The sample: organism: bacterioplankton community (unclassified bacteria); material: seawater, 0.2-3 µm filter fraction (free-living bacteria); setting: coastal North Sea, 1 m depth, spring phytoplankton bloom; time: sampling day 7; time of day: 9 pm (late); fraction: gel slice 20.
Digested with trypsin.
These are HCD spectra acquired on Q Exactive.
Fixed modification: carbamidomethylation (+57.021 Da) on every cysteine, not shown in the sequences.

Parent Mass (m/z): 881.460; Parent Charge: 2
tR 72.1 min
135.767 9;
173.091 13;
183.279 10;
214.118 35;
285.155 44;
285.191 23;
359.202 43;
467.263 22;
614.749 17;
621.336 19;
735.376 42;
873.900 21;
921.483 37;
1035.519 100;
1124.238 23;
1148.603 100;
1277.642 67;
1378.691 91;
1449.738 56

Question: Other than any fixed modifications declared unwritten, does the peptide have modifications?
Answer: The answer is no.

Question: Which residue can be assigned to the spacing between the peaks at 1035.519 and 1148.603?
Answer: The gap is 113.084, which matches leucine or isoleucine (L/I), residue mass 113.084.

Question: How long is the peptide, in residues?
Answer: It contains 17 residues.

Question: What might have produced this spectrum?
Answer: VGGVATEINSVNYVSPR
Reliability: 0.99

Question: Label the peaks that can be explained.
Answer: 173.091 internal AT | 214.118 b3 | 285.155 internal GGVA | 359.202 y3 | 467.263 b6-H2O | 621.336 y5 | 735.376 y6 | 921.483 y8 | 1035.519 y9 | 1148.603 y10 | 1277.642 y11 | 1378.691 y12 | 1449.738 y13